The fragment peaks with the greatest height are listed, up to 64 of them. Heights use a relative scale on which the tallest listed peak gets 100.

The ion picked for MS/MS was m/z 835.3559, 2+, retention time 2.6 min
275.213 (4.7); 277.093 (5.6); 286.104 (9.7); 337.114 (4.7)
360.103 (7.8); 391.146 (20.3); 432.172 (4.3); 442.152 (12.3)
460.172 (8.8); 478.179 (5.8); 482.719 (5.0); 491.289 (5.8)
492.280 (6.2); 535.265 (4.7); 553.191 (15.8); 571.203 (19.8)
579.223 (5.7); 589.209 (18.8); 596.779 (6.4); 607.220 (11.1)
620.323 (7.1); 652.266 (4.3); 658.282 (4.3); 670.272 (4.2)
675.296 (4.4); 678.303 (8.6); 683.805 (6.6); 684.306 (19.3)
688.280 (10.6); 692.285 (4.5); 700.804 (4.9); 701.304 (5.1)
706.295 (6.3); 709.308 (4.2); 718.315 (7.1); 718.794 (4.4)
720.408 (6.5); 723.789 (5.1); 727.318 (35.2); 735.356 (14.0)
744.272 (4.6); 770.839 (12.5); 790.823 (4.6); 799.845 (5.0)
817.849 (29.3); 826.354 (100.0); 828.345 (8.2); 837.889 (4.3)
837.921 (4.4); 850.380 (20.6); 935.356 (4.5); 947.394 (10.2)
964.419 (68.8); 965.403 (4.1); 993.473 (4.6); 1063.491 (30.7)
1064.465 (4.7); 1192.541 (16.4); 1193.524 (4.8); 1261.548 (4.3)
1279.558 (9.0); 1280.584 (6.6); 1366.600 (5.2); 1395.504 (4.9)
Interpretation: ESSSSEVNDDESEKK 0.99
Mods: none
Chemical formula: C64H104N18O34
Calculated mass: 1668.6962 Da
Explained intensity: 68%
Bond coverage: 12 of 14
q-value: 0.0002
Protein match: Calcium-transporting ATPase (B3G3X4)
Residues the ladder does not order: S12-E13
Ions assigned:
275.213 (4.7) <y_2>; 277.093 (5.6) <?>; 286.104 (9.7) <b_3-H2O>; 337.114 (4.7) <?>
360.103 (7.8) <internal DDE>; 391.146 (20.3) <b_4>; 432.172 (4.3) <?>; 442.152 (12.3) <?>
460.172 (8.8) <b_5-H2O>; 478.179 (5.8) <b_5>; 482.719 (5.0) <y_8(2+)>; 491.289 (5.8) <y_4>
492.280 (6.2) <?>; 535.265 (4.7) <?>; 553.191 (15.8) <?>; 571.203 (19.8) <?>
579.223 (5.7) <a_6>; 589.209 (18.8) <b_6-H2O>; 596.779 (6.4) <y_10(2+)>; 607.220 (11.1) <b_6>
620.323 (7.1) <y_5>; 652.266 (4.3) <?>; 658.282 (4.3) <?>; 670.272 (4.2) <?>
675.296 (4.4) <y_12-NH3(2+)>; 678.303 (8.6) <?>; 683.805 (6.6) <y_12(2+)>; 684.306 (19.3) <?>
688.280 (10.6) <b_7-H2O>; 692.285 (4.5) <?>; 700.804 (4.9) <?>; 701.304 (5.1) <?>
706.295 (6.3) <b_7>; 709.308 (4.2) <?>; 718.315 (7.1) <y_6-NH3>; 718.794 (4.4) <y_13-NH3(2+)>
720.408 (6.5) <?>; 723.789 (5.1) <?>; 727.318 (35.2) <y_13(2+)>; 735.356 (14.0) <y_6>
744.272 (4.6) <?>; 770.839 (12.5) <y_14(2+)>; 790.823 (4.6) <?>; 799.845 (5.0) <?>
817.849 (29.3) <?>; 826.354 (100.0) <precursor-H2O(2+)>; 828.345 (8.2) <?>; 837.889 (4.3) <?>
837.921 (4.4) <?>; 850.380 (20.6) <y_7>; 935.356 (4.5) <b_9>; 947.394 (10.2) <y_8-NH3>
964.419 (68.8) <y_8>; 965.403 (4.1) <?>; 993.473 (4.6) <?>; 1063.491 (30.7) <y_9>
1064.465 (4.7) <?>; 1192.541 (16.4) <y_10>; 1193.524 (4.8) <?>; 1261.548 (4.3) <y_11-H2O>
1279.558 (9.0) <y_11>; 1280.584 (6.6) <?>; 1366.600 (5.2) <y_12>; 1395.504 (4.9) <b_13>

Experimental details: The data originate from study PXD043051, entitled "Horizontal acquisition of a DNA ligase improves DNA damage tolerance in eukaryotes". The origin of the sample is Adineta vaga. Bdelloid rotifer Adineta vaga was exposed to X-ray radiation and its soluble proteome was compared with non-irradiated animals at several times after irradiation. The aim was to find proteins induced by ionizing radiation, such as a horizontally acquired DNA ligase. Sample details: material: whole animal soluble protein extract. Protease: trypsin. Instrument used: timsTOF Pro.